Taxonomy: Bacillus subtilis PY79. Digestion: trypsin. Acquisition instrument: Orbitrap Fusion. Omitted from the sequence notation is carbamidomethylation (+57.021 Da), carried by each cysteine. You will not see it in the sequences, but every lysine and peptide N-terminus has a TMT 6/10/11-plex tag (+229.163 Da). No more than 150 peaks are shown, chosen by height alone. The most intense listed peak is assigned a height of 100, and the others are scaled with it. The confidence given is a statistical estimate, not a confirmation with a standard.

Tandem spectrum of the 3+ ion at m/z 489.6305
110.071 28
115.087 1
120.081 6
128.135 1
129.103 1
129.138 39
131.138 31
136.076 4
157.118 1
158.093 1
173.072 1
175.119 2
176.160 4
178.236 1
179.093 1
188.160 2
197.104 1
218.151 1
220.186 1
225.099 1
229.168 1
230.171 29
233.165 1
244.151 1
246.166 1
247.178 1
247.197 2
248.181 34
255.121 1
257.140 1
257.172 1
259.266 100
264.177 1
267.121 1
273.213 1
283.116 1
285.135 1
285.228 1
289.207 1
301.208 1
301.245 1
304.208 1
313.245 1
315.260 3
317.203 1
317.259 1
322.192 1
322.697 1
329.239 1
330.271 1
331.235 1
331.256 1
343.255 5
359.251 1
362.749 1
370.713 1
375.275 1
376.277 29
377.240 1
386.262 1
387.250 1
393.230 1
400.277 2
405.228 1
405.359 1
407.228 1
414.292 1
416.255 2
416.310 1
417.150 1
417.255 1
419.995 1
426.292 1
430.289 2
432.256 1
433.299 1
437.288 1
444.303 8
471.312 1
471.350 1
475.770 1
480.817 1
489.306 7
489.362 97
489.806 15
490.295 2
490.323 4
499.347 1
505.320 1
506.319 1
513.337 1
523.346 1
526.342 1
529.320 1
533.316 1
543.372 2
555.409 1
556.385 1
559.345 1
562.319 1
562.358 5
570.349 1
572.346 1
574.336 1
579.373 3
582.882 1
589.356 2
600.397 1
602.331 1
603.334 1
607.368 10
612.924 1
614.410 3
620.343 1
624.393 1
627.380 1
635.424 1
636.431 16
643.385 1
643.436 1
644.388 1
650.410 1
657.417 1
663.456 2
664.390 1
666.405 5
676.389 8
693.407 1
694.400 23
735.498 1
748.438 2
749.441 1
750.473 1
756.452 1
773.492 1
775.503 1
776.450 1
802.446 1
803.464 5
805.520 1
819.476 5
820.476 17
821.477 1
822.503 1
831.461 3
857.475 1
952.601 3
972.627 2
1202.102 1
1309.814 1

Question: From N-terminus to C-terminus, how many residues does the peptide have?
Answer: 8 residues long.

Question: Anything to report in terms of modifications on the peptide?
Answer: No reportable modification.

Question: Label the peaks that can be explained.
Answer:
376.28,y1+ +K
636.43,y3+ +FL
773.49,y4+ +H
387.25,y4++
343.26,b1+ +L
444.30,b2+ +T
607.37,b3+ +Y
694.40,b4+ +S
831.46,b5+ +H
359.25,y1-NH3+
471.35,y2-H2O+
426.29,b2-H2O+
589.36,b3-H2O+
676.39,b4-H2O+
407.23,b5-H2O++
315.26,a1+
416.31,a2+
579.37,a3+
666.41,a4+
803.46,a5+
110.07,imm(H)
120.08,imm(F)
136.08,imm(Y)
230.17,whole tag
128.14,reporter
129.14,reporter
131.14,reporter

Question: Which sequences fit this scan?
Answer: LTYSHFLK
Confidence: 99%

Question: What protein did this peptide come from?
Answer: tRNA (guanine-N(7)-)-methyltransferase (trmB, O34522), residues 130 to 137.

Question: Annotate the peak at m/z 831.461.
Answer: What appears at m/z 831.461 is b5+, namely the first 5 residues (LTYSH), charge 1+.

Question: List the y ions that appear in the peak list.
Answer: y1, y3 and y4.

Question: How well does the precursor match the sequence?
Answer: The m/z should be 489.6306 in theory, so the error is -0.1 ppm.